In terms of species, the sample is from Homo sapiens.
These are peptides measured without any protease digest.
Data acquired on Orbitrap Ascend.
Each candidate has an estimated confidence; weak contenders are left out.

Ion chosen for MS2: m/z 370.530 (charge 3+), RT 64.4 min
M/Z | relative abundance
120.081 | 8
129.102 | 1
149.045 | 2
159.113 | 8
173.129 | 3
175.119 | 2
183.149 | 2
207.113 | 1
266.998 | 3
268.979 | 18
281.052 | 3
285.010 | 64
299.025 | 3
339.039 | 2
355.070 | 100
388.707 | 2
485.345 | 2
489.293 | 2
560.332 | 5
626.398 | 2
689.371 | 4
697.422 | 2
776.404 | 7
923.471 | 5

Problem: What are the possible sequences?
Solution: SVFSEAWKR
Match probability: 99%

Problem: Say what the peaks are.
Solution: imm F (120.081); a2 (159.113); y1 (175.119); y6 2+ (388.707); y3 (489.293); y4 (560.332); y5 (689.371); y6 (776.404); y7 (923.471)

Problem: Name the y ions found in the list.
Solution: y1, y3, y4, y5, y6 and y7.

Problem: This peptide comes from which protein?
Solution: Ras-associated and pleckstrin homology domains-containing protein 1 (RAPH1, Q70E73), residues 575 to 583.